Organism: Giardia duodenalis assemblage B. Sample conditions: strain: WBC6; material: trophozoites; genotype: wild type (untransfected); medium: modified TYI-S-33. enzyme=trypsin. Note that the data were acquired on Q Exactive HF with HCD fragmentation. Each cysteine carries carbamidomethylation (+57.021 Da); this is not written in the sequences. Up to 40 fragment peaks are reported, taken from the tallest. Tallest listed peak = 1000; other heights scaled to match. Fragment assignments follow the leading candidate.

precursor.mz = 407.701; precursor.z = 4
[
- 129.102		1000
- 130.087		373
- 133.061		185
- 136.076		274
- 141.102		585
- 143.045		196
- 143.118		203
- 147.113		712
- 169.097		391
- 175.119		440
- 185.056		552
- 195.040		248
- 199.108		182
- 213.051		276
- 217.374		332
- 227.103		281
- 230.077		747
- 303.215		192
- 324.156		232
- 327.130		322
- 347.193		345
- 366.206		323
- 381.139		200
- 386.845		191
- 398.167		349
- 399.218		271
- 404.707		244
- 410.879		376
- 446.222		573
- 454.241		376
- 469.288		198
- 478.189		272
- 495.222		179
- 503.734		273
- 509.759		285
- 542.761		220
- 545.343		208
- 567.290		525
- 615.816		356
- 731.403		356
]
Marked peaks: 129.102: y1-H2O; 230.077: b2; 147.113: y1; 141.102: int. PA-CO; 567.290: y10 2+; 169.097: int. PA; 454.241: y8 2+; 410.879: y11 3+; 130.087: y1-NH3; 615.816: y11 2+; 398.167: b4; 347.193: y6 2+; 327.130: b3; 509.759: y9-H2O 2+; 227.103: int. PE; 213.051: b2-NH3; 478.189: b5-NH3; 404.707: y7 2+; 324.156: int. PPE; 381.139: b4-NH3; 469.288: y4; 199.108: int. PE-CO; 495.222: b5
Peptide candidates:
#1 DNPAPPEVDSHGHKK, 99%
Modified residues: none
Calculated monoisotopic mass: 1626.7750 Da
Matched intensity: 64%
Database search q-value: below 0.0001
Measured neutral mass: 1626.775 Da